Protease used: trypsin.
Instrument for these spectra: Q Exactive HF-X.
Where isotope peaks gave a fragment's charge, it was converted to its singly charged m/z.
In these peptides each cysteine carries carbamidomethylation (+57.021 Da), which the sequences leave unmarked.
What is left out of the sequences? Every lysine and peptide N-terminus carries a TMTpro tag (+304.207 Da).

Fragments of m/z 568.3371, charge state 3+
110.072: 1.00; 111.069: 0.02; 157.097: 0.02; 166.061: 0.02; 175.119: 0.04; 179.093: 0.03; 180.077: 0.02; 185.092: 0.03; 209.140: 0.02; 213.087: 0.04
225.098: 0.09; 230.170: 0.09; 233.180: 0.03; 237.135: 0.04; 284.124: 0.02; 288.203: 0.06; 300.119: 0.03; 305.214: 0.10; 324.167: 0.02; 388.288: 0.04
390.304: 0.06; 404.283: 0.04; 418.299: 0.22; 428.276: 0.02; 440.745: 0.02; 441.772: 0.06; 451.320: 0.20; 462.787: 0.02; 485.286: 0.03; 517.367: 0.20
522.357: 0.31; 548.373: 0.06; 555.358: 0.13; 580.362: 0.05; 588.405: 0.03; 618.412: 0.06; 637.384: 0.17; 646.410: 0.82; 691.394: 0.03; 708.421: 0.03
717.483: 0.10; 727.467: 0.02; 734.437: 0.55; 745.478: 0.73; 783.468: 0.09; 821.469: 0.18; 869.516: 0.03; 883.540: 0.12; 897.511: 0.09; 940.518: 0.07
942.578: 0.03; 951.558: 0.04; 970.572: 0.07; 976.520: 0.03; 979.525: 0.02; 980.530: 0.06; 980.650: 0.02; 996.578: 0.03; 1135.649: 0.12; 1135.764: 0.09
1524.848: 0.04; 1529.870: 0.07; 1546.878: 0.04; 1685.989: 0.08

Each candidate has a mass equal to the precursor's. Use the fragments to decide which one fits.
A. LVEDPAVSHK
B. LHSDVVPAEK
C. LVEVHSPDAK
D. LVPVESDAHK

Answer: C
Looking at matched b and y ions, we get 5 for A, 4 for B, 11 for C and 3 for D.

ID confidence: 0.99
Peak annotations:
451.320 y1
522.357 y2
637.384 y3
734.437 y4
821.469 y5
418.299 b1
517.367 b2
646.410 b3
745.478 b4
441.772 b5 2+
485.286 b6 2+
940.518 y6-H2O
727.467 b4-H2O
951.558 b6-H2O
390.304 a1
618.412 a3
717.483 a4
157.097 internal SP-CO
185.092 internal SP
209.140 internal VH-CO
213.087 internal PD
225.098 internal HS
237.135 internal VH
284.124 internal PDA
300.119 internal SPD
324.167 internal VHS
110.072 imm H
305.214 cleaved tag